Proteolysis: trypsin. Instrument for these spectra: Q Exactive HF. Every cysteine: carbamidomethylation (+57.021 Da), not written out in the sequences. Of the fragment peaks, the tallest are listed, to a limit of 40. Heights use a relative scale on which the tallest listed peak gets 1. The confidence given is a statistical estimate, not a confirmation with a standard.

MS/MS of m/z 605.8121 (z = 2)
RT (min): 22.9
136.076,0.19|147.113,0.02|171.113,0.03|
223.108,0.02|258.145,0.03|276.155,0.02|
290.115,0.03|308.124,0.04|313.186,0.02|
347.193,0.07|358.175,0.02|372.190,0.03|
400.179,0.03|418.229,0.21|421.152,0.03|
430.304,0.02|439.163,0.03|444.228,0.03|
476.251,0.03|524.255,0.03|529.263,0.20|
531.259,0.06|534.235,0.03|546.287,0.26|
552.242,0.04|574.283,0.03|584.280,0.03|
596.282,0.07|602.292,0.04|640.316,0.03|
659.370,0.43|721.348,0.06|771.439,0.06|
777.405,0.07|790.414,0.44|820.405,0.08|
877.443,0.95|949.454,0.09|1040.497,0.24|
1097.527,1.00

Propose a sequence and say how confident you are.
* IGYSMIQAAEK (confidence 99%)

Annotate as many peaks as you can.
1097.527 y10; 877.443 y8; 790.414 y7; 659.370 y6; 546.287 y5; 1040.497 y9; 418.229 y4; 529.263 y5-NH3; 136.076 Y immonium; 347.193 y3; 308.124 int(GYS); 552.242 b5; 171.113 b2; 400.179 int(QAAE); 444.228 int(MIQA); 524.255 a5; 439.163 int(GYSM); 258.145 y2-H2O; 534.235 b5-H2O; 290.115 int(GYS-H2O); 147.113 y1; 313.186 int(IQA); 276.155 y2

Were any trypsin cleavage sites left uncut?
Missed sites: 0.